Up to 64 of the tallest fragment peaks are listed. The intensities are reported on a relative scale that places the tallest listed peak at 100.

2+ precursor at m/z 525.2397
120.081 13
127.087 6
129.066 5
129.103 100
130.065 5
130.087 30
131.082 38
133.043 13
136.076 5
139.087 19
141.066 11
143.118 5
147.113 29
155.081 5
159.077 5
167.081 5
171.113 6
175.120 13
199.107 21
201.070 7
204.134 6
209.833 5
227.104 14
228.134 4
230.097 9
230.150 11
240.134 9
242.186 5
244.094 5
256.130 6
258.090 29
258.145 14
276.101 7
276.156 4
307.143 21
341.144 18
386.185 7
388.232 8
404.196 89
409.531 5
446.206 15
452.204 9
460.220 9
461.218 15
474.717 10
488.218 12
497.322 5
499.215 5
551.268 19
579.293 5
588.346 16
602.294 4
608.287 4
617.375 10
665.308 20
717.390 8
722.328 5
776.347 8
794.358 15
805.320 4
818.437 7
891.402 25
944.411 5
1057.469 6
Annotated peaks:
120.081,F immonium
129.103,y1-H2O
130.087,y1-NH3
131.082,a1
133.043,C(cam) immonium
147.113,y1
159.077,b1
228.134,a2
256.130,b2
307.143,y2
341.144,internal PEN
386.185,y3-H2O
404.196,y3
446.206,y7++
488.218,internal PENF
499.215,b4
551.268,y4
665.308,y5
776.347,y6-H2O
794.358,y6
891.402,y7
Proposed sequence: (cam)-TPENFPC(cam)K
Assignment confidence: good, 90%
Formula: C45H68N12O15S
Monoisotopic mass: 1048.4648 Da
Neutral mass: 1048.465 Da
Residues the ladder does not order: none

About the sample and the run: Cleavage enzyme: trypsin. Acquisition details: instrument Q Exactive HF, fragmentation HCD.